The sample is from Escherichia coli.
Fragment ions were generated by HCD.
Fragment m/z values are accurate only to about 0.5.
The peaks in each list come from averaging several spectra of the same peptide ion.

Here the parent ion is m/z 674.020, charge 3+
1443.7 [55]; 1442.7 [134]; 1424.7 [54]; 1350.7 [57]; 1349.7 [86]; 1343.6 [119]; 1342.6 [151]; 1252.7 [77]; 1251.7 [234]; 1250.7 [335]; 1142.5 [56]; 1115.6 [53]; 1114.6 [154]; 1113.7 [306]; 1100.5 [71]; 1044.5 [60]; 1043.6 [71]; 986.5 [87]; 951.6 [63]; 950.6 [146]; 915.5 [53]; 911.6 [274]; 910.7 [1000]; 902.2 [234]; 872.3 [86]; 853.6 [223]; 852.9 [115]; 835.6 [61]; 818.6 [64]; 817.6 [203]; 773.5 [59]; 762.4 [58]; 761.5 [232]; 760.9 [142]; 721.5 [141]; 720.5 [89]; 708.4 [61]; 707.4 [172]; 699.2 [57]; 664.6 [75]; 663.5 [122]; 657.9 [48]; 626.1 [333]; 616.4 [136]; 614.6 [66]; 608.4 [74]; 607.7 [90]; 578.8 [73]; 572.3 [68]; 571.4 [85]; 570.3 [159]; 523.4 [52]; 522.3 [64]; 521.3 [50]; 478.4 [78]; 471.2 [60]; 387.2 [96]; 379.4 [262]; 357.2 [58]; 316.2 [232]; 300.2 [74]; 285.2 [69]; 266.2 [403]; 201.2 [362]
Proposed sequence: TVDALGNVHYDDNQVIL(+6)K 99%
Modifications: a heavy SILAC label on L17 | Elemental formula: C82[13C]6H140N24O30 | Monoisotopic mass: 2019.0368 Da | Protein match: LPS-assembly protein LptD (lptD, P31554) | Location: 103-120
Peak labels:
910.7: y16++
266.2: y2
201.2: b2
1250.7: y10
626.1: y10++
1113.7: y9
379.4: y3
1251.7: y10 M+1
316.2: b3
817.6: y14++
1114.6: y9 M+1
950.6: y8
760.9: y13++
852.9: y15++
387.2: b4
607.7: y16+++
720.5: y6
1349.7: y11
478.4: y4
951.6: y8 M+1
835.6: y7
1350.7: y11 M+1